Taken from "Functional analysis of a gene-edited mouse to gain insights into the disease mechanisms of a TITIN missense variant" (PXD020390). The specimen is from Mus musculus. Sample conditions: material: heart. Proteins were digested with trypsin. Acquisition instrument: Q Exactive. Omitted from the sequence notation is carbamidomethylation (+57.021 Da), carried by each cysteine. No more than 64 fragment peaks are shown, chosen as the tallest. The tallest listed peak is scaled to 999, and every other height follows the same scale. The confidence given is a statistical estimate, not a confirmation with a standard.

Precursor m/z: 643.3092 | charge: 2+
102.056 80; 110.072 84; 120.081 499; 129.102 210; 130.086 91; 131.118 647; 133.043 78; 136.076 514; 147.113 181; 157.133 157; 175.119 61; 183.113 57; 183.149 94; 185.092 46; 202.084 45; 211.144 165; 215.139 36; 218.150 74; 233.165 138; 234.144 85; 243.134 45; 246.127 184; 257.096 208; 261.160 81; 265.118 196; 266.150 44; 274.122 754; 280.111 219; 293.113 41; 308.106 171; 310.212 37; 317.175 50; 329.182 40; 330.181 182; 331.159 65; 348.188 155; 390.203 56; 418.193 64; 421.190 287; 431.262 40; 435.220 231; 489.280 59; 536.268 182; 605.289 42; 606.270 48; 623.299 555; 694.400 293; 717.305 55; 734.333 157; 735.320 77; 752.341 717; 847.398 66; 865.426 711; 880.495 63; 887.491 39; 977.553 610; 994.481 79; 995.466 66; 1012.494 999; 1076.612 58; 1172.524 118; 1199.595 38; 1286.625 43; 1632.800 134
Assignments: 147.113: y1, 234.144: y2, 348.188: y3, 435.220: y4, 536.268: y5, 623.299: y6, 752.341: y7, 865.426: y8, 1012.494: y9, 1172.524: y10, 274.122: b2, 421.190: b3, 129.102: y1-H2O, 130.086: y1-NH3, 331.159: y3-NH3, 418.193: y4-NH3, 605.289: y6-H2O, 606.270: y6-NH3, 734.333: y7-H2O, 735.320: y7-NH3, 994.481: y9-H2O, 995.466: y9-NH3, 246.127: a2, 202.084: int(SN), 215.139: int(LE-CO), 233.165: int(FL-CO), 243.134: int(LE), 261.160: int(FL), 280.111: int(CF-CO), 308.106: int(CF), 390.203: int(FLE), 102.056: immonium E, 120.081: immonium F, 133.043: immonium C(cam)
Ranked matches:
#1 LCFLESTSNSK, probability 99%
Modifications: only the fixed ones
Formula: C54H88N14O20S
Calculated monoisotopic mass: 1284.6020 Da
Precursor error: +1.4 ppm
Matched intensity: 64%
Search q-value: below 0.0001
Source protein: Ryanodine receptor 2 (Ryr2, E9Q401)
Protein's organism: Mus musculus
Likely interfering peptide: LPVPSVPATIHR, charge 2, m/z 643.88; its peaks: 175.119: y1, 211.144: b2, 310.212: b3, 694.400: y6, 880.495: y8, 977.553: y9